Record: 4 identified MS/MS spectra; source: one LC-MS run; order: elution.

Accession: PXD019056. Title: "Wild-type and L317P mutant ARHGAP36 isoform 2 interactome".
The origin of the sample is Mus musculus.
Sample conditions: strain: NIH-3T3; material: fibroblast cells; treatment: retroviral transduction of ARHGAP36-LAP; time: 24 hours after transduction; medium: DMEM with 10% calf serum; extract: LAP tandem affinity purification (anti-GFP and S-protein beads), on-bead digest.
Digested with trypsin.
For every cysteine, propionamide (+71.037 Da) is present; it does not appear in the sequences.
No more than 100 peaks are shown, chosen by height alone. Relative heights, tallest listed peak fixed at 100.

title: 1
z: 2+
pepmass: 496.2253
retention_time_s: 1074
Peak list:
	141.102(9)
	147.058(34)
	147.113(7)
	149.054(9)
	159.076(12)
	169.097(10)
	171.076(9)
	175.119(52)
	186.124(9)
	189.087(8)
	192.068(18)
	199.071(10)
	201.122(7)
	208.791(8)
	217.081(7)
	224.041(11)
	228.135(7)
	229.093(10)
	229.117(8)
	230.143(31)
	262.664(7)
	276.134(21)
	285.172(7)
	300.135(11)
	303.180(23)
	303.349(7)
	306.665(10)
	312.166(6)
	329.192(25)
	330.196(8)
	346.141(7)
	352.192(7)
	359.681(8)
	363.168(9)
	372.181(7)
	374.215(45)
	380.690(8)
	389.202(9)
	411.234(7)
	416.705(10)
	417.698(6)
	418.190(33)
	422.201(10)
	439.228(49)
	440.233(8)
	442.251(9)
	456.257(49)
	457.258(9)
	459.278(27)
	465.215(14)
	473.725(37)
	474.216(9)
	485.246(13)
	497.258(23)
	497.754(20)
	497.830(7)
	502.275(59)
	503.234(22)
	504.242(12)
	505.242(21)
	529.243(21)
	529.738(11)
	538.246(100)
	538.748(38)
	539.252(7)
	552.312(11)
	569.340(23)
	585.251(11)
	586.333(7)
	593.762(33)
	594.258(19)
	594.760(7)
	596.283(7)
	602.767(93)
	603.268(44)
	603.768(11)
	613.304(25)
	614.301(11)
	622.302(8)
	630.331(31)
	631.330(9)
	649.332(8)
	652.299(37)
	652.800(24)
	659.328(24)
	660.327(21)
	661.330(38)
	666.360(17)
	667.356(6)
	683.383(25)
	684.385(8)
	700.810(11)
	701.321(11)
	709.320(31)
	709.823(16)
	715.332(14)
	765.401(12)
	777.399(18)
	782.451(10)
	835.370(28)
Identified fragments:
- 175.119: y(1) +R
- 329.192: y(3) +PG
- 503.234: y(4) +C
- 659.328: y(6) +GV
- 159.076: b(2) +SA
- 312.166: y(3)-NH3
- 330.196: y(3) isotope
- 504.242: y(4) isotope
Peptide: SACGVCPGR
How sure: high, 90%
Not ruled out: -

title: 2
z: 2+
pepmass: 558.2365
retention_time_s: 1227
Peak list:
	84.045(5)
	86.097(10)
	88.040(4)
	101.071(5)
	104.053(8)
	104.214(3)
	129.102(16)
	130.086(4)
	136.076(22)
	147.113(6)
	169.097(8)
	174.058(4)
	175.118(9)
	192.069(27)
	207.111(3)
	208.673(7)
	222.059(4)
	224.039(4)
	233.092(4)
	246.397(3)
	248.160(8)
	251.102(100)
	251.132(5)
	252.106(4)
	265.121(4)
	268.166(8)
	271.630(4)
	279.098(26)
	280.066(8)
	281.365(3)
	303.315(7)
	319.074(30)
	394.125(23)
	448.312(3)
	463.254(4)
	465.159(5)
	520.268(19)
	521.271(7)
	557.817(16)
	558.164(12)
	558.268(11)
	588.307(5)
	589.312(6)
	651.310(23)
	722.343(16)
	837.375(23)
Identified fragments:
- 147.113: y(1) +K
- 248.160: y(2) +T
- 463.254: y(4) +SQ
- 520.268: y(5) +G
- 651.310: y(6) +M
- 722.343: y(7) +A
- 837.375: y(8) +D
- 279.098: b(2) +DY
- 394.125: b(3) +D
- 465.159: b(4) +A
- 129.102: y(1)-H2O
- 130.086: y(1)-NH3
- 88.040: a(1)
- 251.102: a(2)
- 84.045: Q-NH3 immonium
- 101.071: Q immonium
- 104.053: M immonium
- 136.076: Y immonium
- 252.106: a(2) isotope
- 521.271: y(5) isotope
Peptide: DYDAMGSQTK
How sure: very high, 99%
Not ruled out: -

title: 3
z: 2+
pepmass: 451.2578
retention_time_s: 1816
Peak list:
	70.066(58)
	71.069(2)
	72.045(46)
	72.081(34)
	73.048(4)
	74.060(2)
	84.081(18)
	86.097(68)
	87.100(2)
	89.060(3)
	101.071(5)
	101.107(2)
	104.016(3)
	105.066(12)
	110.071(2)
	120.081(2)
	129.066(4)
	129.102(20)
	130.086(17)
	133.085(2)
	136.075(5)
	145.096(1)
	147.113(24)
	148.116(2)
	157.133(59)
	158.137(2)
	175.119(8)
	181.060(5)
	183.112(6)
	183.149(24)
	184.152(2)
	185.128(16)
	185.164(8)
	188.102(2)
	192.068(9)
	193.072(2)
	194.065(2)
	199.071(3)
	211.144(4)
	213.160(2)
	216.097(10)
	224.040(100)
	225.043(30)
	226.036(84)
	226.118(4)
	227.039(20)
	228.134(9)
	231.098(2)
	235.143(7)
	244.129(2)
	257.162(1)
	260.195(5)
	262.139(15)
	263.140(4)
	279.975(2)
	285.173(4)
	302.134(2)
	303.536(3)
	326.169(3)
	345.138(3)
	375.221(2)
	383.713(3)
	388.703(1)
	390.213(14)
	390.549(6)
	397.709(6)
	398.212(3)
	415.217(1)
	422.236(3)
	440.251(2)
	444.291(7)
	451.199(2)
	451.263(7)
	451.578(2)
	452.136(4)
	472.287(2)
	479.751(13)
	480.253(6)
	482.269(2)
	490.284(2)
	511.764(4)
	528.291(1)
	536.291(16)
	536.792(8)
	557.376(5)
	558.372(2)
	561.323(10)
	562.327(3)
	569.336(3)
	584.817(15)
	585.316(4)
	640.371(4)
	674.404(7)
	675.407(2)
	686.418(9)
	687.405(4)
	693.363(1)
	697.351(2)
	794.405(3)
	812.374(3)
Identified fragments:
- 175.119: y(1) +R
- 444.291: y(4) +GLV
- 557.376: y(5) +L
- 686.418: y(6) +E
- 216.097: b(2) +SQ
- 345.138: b(3) +E
- 257.162: y(2)-NH3
- 199.071: b(2)-NH3
- 188.102: a(2)
- 72.081: V immonium
- 86.097: L/I immonium
- 101.071: Q immonium
- 87.100: L/I immonium isotope
Peptide: SQELGLVR
How sure: high, 95%
Not ruled out: -

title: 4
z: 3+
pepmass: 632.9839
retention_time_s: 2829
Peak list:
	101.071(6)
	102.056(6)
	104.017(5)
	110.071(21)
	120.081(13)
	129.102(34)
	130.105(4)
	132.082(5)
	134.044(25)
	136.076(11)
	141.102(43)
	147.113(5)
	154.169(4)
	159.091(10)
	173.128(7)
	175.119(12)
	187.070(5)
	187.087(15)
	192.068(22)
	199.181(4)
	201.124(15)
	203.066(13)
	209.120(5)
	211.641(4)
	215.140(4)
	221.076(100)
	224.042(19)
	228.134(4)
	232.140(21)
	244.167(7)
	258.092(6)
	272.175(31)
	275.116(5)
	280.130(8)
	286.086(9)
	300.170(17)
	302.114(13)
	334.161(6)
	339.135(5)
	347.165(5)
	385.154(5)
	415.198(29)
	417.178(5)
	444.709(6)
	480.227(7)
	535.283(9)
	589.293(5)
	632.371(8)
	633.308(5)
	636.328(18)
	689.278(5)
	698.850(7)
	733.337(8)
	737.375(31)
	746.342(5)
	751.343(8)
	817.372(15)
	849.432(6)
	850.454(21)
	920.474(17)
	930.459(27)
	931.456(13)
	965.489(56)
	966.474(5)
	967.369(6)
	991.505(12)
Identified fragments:
- 175.119: y(1) +R
- 232.140: y(2) +G
- 347.165: y(3) +D
- 589.293: y(5) +LE
- 849.432: y(7) +FL
- 920.474: y(8) +A
- 991.505: y(9) +A
- 698.850: y(13)++
- 286.086: b(2)-NH3
- 385.154: b(3)-NH3
- 751.343: b(7)-H2O
- 444.709: b(8)-H2O++
- 480.227: b(9)-H2O++
- 101.071: a(1)
- 275.116: a(2)
- 102.056: E immonium
- 110.071: H immonium
- 120.081: F immonium
Peptide: QCVVGPNHAAFLLEDGR
How sure: very high, 99%
Not ruled out: -
Likely interfering peptide: LWDLTTGTTTR (2+, m/z 632.83): b(2) 300.170, b(3) 415.198, y(5) 535.283, y(6) 636.328, y(7) 737.375, y(8) 850.454, y(9) 965.489